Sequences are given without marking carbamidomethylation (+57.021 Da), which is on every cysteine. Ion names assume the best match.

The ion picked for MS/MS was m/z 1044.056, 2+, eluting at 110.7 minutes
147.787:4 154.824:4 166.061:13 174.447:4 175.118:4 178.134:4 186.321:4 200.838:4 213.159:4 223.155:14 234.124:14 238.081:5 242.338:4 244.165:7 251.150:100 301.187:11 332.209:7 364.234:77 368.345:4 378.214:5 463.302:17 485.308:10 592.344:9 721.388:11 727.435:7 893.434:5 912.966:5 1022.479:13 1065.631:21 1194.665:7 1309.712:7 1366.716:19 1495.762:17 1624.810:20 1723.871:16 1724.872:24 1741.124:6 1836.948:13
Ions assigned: [(213.159, "internal IV"), (223.155, "a2"), (244.165, "y2"), (251.150, "b2"), (301.187, "y3"), (364.234, "b3"), (463.302, "b4"), (485.308, "y5"), (592.344, "b5"), (721.388, "b6"), (727.435, "y7"), (893.434, "b8"), (1022.479, "b9"), (1065.631, "y11"), (1194.665, "y12"), (1366.716, "y14"), (1495.762, "y15"), (1624.810, "y16"), (1723.871, "y17"), (1724.872, "y17 isotope"), (1836.948, "y18")]
Putative IDs:
1. LHIVEEGDEPAAVIEALGPK	99%
Elemental formula: C93H151N23O31 | Explained intensity: 81% | Backbone bonds with an ion: 11 of 19 | Neutral mass: 2086.097 Da | Order not shown by the fragments: L1-H2, G7-D8, P10-V13, I14-E15, A16-L17, P19-K20

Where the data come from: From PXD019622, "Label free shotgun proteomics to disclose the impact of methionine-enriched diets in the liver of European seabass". Sample species: Dicentrarchus labrax. Recorded for this sample: material: liver; time: 85 days of feeding. Proteins were digested with trypsin. Data acquired on Q Exactive.